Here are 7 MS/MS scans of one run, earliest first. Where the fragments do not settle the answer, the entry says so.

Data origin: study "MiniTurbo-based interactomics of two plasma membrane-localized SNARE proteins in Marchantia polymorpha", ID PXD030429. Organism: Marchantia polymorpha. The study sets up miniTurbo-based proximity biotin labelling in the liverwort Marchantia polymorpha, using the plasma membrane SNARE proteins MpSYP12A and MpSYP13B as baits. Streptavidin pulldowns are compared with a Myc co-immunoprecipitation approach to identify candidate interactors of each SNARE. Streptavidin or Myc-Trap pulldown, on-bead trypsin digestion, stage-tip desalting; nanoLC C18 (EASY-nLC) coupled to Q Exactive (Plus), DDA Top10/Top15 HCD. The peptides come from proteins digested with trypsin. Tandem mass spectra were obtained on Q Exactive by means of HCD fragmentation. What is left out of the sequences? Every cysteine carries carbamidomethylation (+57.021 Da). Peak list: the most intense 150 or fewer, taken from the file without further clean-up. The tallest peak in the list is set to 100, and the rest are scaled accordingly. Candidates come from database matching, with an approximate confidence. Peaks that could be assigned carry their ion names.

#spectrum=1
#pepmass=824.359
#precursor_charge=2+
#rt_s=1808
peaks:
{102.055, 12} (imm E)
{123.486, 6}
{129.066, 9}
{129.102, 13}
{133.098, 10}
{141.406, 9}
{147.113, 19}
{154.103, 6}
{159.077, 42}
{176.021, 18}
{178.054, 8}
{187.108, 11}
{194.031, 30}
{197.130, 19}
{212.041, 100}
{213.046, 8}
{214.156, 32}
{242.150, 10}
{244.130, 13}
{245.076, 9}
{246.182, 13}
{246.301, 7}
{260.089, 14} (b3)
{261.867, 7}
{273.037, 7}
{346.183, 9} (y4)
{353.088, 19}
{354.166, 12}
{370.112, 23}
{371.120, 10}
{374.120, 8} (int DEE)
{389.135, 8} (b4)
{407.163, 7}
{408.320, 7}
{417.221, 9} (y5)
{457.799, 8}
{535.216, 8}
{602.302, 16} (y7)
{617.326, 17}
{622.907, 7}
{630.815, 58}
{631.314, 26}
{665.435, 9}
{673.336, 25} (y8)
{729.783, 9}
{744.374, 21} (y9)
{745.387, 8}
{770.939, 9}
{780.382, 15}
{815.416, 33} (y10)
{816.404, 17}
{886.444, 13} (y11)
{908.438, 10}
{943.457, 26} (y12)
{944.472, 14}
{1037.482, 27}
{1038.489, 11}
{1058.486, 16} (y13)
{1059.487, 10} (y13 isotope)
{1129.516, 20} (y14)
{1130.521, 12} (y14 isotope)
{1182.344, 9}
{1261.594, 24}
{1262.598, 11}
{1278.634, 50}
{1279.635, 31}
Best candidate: SGDEEADGAAAANAAGGGR as its M+1 isotope
P(correct): 0.99

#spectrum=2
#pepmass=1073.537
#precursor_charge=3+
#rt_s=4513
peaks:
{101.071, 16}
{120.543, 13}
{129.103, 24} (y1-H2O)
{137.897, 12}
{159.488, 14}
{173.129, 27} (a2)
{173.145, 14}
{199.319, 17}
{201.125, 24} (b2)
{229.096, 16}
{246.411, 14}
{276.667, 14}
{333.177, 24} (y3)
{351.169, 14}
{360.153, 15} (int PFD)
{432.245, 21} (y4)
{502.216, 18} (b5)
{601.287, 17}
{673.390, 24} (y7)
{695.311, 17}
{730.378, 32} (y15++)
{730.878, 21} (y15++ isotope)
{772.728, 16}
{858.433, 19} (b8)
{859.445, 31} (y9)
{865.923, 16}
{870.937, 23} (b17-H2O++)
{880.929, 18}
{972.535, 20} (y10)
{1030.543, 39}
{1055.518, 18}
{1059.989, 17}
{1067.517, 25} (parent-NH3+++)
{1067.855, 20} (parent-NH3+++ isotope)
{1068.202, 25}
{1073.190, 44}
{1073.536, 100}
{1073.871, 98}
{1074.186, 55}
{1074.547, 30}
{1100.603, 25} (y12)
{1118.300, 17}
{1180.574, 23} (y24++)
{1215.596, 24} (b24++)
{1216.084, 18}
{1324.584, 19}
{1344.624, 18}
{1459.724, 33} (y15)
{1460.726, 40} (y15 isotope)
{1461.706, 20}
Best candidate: VTGDEKVESKLNNEGGTPFDAGLADAAVVGEK as its M+1 isotope
P(correct): 0.80

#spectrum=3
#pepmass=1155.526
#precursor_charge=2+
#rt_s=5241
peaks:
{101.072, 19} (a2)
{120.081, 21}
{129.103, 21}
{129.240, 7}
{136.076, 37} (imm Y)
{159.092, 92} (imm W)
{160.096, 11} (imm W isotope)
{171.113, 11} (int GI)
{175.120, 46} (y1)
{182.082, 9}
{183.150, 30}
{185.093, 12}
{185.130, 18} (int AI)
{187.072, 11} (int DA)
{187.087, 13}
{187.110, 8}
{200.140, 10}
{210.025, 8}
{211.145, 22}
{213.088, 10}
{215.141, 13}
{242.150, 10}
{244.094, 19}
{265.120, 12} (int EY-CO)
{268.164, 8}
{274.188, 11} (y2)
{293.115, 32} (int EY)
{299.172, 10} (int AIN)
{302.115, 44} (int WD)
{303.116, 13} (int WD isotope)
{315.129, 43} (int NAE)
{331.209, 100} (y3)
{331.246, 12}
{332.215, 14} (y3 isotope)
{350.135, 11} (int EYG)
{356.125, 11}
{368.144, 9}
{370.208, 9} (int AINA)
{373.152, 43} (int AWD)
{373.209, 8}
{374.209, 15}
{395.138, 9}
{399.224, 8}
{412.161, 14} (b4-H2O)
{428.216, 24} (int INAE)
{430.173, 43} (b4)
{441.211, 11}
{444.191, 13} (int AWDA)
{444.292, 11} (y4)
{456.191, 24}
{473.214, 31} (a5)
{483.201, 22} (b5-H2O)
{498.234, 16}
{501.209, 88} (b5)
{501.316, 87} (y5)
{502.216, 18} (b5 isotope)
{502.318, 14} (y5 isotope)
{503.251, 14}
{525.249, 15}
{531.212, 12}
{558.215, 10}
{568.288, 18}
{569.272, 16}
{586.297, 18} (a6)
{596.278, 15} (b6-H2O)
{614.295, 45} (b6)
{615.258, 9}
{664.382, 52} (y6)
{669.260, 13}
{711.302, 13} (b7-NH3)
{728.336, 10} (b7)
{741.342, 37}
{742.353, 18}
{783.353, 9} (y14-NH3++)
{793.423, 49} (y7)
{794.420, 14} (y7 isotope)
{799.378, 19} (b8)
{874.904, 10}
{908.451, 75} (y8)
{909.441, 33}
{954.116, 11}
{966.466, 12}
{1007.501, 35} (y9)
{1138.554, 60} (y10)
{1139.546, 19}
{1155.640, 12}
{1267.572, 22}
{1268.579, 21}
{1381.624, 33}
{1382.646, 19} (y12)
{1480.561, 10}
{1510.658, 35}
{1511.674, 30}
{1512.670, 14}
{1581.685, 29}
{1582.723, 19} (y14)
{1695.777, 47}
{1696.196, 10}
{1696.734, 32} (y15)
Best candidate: GAWDAINAEN[Deamidated]EMVDEYGIGVR
P(correct): 0.50
Next best: GAWDAINAENEMVDEYGIGVR as its M+1 isotope (prob. 0.45)

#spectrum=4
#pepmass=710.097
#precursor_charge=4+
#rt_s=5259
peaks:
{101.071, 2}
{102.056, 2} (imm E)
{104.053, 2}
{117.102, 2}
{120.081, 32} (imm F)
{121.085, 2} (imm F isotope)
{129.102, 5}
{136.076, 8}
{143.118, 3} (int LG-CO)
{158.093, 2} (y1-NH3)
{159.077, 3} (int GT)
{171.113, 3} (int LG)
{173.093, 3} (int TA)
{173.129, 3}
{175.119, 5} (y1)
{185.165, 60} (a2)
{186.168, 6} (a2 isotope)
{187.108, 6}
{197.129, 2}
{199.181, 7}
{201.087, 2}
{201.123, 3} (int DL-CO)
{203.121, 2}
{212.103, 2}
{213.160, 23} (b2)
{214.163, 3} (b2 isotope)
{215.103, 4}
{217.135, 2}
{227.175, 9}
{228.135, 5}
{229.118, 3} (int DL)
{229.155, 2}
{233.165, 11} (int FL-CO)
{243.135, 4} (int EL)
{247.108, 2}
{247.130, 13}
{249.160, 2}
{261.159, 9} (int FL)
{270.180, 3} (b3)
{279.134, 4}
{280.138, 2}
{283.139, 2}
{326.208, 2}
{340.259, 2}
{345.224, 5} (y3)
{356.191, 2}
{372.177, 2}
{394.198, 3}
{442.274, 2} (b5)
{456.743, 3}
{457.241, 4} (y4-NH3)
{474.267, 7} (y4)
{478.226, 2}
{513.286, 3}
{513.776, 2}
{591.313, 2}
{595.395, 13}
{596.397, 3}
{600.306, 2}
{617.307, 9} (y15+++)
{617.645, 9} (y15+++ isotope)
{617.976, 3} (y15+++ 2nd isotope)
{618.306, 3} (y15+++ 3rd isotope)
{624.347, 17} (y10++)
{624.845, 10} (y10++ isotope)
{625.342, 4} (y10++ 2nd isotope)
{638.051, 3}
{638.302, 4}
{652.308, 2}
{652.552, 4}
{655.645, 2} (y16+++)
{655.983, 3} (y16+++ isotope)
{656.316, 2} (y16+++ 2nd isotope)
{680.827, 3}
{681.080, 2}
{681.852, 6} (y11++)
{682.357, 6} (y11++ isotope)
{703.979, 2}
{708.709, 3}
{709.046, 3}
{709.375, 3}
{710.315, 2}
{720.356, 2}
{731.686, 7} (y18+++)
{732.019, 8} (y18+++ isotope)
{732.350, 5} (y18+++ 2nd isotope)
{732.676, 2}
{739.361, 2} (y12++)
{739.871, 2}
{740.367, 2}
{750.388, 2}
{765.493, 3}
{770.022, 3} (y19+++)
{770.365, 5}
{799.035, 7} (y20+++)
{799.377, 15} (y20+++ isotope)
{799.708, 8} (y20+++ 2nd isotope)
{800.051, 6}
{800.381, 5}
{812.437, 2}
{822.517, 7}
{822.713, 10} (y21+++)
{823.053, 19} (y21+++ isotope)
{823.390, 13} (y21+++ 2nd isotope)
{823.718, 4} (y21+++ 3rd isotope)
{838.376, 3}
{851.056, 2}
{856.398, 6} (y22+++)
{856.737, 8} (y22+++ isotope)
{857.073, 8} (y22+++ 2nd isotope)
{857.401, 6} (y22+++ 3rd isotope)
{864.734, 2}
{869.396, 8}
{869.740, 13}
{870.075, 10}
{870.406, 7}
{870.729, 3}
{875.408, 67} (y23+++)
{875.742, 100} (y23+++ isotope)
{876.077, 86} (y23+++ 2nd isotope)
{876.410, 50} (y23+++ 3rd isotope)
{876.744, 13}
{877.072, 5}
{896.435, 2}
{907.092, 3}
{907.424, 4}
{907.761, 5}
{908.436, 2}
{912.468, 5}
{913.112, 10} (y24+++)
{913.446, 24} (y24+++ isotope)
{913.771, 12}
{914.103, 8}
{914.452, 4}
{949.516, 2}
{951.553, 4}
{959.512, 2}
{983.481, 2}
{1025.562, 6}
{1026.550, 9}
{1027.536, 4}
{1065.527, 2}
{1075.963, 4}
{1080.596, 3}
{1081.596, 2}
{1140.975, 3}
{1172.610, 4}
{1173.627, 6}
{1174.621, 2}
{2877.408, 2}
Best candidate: VLGTASDLDDTRDDDFLRELDEIGR as its M+1 isotope
P(correct): 0.99

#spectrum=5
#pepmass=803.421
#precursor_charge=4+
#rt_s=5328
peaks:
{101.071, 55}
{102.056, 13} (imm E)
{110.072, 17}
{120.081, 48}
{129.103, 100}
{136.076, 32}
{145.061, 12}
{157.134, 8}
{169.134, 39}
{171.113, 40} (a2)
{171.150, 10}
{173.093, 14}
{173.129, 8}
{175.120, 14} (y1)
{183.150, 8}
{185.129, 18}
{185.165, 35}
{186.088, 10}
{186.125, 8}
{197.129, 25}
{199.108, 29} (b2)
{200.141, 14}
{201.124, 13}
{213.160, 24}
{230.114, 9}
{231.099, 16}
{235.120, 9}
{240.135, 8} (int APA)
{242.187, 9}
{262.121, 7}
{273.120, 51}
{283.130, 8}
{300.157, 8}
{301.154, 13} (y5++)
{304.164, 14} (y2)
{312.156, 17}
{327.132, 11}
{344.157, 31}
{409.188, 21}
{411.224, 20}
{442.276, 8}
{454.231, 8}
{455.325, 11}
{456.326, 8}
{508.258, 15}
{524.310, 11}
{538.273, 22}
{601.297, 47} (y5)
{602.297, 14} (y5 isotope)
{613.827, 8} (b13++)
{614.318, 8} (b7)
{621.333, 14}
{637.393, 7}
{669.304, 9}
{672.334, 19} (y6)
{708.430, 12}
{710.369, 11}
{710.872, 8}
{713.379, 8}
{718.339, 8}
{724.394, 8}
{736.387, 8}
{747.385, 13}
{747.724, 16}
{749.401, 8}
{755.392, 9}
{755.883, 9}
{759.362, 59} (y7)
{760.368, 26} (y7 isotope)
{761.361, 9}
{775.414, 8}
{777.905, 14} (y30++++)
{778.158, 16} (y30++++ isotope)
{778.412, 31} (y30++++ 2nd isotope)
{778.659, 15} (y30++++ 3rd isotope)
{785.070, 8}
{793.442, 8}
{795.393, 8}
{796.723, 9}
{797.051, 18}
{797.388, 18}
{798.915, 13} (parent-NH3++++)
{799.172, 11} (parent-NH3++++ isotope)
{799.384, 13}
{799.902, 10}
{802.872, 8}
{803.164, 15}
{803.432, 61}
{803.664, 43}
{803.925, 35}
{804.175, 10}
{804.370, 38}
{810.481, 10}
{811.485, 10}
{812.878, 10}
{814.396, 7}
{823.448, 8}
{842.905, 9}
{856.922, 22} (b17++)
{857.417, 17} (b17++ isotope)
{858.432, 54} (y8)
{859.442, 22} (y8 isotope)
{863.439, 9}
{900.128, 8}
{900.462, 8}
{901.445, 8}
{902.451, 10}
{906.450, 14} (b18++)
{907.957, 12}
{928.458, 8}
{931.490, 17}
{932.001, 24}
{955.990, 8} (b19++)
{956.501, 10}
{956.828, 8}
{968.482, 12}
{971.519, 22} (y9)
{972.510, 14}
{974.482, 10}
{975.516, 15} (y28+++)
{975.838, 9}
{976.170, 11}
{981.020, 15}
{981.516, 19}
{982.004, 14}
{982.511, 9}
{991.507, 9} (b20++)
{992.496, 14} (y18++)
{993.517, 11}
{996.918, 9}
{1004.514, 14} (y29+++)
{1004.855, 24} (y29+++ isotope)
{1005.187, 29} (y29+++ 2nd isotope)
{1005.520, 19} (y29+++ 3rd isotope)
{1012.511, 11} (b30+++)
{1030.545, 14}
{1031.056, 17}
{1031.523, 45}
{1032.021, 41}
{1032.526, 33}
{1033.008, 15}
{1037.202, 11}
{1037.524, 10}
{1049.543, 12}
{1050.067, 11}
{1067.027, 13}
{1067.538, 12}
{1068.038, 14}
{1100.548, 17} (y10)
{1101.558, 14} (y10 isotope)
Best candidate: TPSGGLTENAGKIEELDVVAKELVSAPAEER as its M+1 isotope
P(correct): 0.99

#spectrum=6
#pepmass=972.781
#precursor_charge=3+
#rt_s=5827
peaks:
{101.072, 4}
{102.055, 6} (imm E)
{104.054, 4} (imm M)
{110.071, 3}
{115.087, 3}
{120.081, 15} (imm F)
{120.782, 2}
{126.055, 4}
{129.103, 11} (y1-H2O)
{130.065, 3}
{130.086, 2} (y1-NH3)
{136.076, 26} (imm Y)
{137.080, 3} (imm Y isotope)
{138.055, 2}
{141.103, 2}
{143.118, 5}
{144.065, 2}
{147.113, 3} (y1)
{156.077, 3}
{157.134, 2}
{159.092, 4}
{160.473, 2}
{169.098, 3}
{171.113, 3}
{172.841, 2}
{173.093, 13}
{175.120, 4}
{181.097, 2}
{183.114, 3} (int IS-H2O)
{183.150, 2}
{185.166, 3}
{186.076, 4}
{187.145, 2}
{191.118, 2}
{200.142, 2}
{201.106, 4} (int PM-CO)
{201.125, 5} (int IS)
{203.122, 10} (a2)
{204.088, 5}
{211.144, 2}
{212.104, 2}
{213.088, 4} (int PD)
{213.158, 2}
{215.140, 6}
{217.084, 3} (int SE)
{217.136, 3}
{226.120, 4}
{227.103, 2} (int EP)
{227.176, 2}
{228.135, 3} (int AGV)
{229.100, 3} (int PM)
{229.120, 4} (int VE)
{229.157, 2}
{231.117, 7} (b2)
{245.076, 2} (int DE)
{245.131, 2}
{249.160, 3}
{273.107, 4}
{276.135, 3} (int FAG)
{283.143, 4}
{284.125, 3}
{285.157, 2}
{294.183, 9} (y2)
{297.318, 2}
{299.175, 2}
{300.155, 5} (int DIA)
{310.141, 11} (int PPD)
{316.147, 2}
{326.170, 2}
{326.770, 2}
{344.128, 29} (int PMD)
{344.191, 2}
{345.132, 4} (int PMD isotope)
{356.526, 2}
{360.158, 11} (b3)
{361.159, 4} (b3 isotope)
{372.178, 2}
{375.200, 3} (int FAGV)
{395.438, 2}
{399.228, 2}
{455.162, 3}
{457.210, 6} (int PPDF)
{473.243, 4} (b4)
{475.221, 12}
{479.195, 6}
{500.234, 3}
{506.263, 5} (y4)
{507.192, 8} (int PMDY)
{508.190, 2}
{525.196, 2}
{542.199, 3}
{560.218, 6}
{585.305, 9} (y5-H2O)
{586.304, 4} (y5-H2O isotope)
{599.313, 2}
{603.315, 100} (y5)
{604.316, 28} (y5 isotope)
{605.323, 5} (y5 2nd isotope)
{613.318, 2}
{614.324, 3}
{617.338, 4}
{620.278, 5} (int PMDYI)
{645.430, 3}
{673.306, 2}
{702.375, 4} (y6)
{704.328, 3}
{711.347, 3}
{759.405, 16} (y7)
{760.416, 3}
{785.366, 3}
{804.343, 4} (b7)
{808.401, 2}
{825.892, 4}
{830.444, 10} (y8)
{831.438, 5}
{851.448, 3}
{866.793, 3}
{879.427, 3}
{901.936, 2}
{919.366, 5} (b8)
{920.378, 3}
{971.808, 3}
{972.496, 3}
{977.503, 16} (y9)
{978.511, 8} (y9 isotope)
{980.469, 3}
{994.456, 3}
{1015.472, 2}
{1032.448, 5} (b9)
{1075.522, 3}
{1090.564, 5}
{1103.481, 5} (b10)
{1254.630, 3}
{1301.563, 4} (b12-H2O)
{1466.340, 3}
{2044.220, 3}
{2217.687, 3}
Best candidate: MVEISDEDIASEPMDYIFAGVPPDFK as its M+1 isotope
P(correct): 0.99

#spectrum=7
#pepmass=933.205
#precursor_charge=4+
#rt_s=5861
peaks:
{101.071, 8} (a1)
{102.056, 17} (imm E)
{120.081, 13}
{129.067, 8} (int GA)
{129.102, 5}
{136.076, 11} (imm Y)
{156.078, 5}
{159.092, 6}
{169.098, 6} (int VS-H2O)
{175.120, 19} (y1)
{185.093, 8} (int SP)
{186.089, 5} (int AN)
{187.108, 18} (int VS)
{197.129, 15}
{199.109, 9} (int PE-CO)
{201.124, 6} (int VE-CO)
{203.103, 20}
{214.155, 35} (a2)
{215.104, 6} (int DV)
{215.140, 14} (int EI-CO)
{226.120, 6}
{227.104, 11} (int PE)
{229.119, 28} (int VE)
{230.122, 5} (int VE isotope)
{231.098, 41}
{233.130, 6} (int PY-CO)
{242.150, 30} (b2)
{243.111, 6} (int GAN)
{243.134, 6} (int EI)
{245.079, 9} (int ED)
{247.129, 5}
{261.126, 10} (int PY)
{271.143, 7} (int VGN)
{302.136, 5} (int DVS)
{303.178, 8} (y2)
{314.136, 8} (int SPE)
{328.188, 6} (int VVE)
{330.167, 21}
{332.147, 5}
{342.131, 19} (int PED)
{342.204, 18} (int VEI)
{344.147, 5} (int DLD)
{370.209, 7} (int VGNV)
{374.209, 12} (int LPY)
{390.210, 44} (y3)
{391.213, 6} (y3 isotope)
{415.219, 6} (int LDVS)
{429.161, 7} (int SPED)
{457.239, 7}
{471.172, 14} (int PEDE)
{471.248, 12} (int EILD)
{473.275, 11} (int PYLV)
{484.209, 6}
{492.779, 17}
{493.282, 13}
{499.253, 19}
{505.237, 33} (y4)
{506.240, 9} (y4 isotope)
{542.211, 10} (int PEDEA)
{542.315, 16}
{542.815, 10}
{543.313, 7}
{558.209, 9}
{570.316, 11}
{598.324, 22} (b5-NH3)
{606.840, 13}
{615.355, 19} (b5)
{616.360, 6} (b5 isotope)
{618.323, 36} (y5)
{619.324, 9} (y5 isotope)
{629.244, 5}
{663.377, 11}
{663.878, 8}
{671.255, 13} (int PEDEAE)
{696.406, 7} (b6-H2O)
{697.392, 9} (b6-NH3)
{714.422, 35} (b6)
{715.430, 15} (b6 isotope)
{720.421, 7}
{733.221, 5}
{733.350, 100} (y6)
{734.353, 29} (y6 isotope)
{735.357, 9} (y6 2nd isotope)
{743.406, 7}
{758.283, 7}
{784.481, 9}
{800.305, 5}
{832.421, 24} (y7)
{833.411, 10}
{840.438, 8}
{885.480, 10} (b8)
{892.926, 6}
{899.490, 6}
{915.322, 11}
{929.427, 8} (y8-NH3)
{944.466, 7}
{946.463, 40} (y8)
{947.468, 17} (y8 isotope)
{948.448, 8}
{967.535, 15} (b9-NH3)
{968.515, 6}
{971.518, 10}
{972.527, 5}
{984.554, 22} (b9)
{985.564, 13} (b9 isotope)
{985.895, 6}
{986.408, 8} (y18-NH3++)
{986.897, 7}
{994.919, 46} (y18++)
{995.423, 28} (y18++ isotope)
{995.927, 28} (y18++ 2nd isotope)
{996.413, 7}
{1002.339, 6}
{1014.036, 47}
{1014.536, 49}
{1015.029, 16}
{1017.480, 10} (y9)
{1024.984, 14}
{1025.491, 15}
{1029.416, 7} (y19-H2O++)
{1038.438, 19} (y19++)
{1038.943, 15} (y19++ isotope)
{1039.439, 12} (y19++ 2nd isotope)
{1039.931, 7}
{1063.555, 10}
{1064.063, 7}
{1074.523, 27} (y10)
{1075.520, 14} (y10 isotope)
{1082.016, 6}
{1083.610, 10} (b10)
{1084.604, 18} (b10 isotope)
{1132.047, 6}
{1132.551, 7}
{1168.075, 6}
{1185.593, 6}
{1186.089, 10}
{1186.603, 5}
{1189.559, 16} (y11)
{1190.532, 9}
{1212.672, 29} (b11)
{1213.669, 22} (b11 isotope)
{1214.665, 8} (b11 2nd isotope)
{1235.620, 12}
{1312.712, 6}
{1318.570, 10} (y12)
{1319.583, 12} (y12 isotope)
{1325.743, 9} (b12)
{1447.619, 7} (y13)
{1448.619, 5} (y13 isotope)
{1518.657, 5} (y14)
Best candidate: QLPYLVGNVVEILDVSPEDEAEEDGANVDLDSQR as its M+2 isotope
P(correct): 0.99